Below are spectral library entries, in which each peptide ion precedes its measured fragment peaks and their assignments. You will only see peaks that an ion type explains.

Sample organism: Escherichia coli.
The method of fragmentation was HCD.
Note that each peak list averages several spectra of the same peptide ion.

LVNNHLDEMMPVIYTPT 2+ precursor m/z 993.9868
mz:169.133 h:9 assignment:int(PV-CO) | mz:197.128 h:14 assignment:int(PV) | mz:199.108 h:8 assignment:y2-H2O | mz:217.118 h:100 assignment:y2 | mz:249.159 h:3 assignment:int(IY-CO) | mz:265.118 h:7 assignment:int(YT) | mz:277.154 h:4 assignment:int(IY) | mz:300.155 h:4 assignment:y3-H2O |
mz:310.212 h:11 assignment:int(PVI) | mz:318.166 h:19 assignment:y3 | mz:378.203 h:5 assignment:int(IYT) | mz:463.219 h:5 assignment:y4-H2O | mz:473.276 h:4 assignment:int(PVIY) | mz:533.752 h:3 assignment:b9++ | mz:576.302 h:3 assignment:y5-H2O | mz:578.307 h:4 assignment:b5 |
mz:599.275 h:5 assignment:b10++ | mz:647.799 h:18 assignment:b11++ | mz:691.389 h:6 assignment:b6 | mz:697.333 h:11 assignment:b12++ | mz:753.875 h:3 assignment:b13++ | mz:790.432 h:3 assignment:y7 | mz:806.418 h:6 assignment:b7 | mz:885.923 h:3 assignment:b15++ |
mz:935.458 h:9 assignment:b8 | mz:1066.497 h:23 assignment:b9 | mz:1169.544 h:6 assignment:a10 | mz:1179.525 h:3 assignment:b10-H2O | mz:1180.519 h:4 assignment:b10-NH3 | mz:1197.540 h:53 assignment:b10 | mz:1294.591 h:3 assignment:b11 | mz:1393.662 h:23 assignment:b12 |
mz:1506.745 h:15 assignment:b13 | mz:1669.815 h:9 assignment:b14 | mz:1752.844 h:7 assignment:b15-H2O | mz:1770.861 h:9 assignment:b15
Est. probability: 99%